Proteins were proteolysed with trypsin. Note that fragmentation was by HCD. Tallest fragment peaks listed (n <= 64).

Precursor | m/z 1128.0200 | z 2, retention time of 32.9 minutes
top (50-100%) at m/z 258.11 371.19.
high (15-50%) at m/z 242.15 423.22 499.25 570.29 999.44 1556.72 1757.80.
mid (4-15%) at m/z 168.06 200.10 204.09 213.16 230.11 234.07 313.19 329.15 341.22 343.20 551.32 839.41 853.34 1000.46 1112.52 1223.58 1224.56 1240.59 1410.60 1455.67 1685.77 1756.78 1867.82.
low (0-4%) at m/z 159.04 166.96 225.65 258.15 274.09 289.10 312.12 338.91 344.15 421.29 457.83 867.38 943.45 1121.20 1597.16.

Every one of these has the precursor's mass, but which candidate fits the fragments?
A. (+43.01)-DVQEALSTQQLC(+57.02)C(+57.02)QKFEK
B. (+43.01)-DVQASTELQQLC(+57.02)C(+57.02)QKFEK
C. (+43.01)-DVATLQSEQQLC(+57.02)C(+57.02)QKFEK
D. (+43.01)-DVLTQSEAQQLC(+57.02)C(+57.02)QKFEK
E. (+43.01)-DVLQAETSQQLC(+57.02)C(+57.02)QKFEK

Best fit: E
Matched b and y fragment ions: 9 for A, 8 for B, 9 for C, 9 for D and 15 for E.

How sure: very likely
Peak identities: 258.11 b2 | 371.19 b3 | 999.44 y7 | 423.22 y3 | 1556.72 y12 | 570.29 b5 | 499.25 b4 | 242.15 int. LQ | 1756.78 y14 | 1685.77 y13 | 1112.52 y8 | 1455.67 y11 | 230.11 a2 | 200.10 int. QA | 839.41 y6 | 341.22 int. VLQ | 213.16 int. VL | 551.32 y4 | 343.20 a3 | 329.15 int. QAE | 313.19 int. LQA | 1867.82 y15-17 | 1240.59 y9 | 344.15 int. SQQ | 258.15 y2-18 | 289.10 int. C(+57.02)Q | 159.04 b1